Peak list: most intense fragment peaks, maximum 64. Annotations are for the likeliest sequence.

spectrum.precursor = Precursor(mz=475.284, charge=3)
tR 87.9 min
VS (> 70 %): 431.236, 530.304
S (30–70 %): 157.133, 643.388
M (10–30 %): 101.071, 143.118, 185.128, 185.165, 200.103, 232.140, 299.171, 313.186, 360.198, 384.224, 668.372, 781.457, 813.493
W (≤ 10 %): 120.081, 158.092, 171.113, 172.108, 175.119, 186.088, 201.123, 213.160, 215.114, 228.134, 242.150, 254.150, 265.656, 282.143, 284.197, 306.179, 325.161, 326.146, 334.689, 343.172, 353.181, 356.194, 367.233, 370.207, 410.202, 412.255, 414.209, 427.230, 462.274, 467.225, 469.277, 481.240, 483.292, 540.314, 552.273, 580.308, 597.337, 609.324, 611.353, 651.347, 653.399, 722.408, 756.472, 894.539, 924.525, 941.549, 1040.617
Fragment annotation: 101.071 [imm. Q] | 143.118 [AV-CO internal] | 157.133 [a2] | 158.092 [y1-NH3] | 171.113 [AV internal] | 172.108 [QA-CO internal] | 175.119 [y1] | 185.128 [b2] | 185.165 [LV-CO internal] | 186.088 [QG internal] | 200.103 [QA internal] | 213.160 [LV internal] | 215.114 [y2-NH3] | 228.134 [VQ internal] | 232.140 [y2] | 242.150 [LQ internal] | 265.656 [y5^2+] | 284.197 [GLL internal] | 299.171 [QAV internal] | 313.186 [b3] | 343.172 [y3-NH3] | 356.194 [AVQG internal] | 360.198 [y3] | 384.224 [b4] | 412.255 [LQAV internal] | 414.209 [y4-NH3] | 427.230 [QAVQ internal] | 431.236 [y4] | 469.277 [p-H2O^3+] | 483.292 [b5] | 530.304 [y5] | 611.353 [b6] | 643.388 [y6] | 651.347 [b7-NH3] | 668.372 [b7] | 756.472 [y7] | 781.457 [b8] | 813.493 [y8] | 894.539 [b9] | 924.525 [y9-NH3] | 941.549 [y9] | 1040.617 [y10]
Sequences that fit:
#1 ALQAVQGLLVAQGR	99%
Mods: none; Molecular formula: C62H110N20O18; Theoretical neutral mass: 1422.8307 Da; Share of listed intensity explained: 88%; Bonds covered: 12 of 13; Source protein: Angiotensinogen (AGT, P01019); Neutral mass: 1422.830 Da; Stretches of unproven order: A1-L2

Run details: Sample organism: Homo sapiens. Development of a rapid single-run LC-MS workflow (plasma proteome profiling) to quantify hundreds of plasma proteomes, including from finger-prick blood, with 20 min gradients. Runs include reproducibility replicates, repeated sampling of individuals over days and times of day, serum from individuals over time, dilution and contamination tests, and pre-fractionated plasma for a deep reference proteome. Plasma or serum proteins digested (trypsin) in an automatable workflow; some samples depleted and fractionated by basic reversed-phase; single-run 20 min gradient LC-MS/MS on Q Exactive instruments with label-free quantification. The sample: extract: depleted plasma, basic reversed-phase peptide fraction; fraction: 8. Dissociation method: HCD.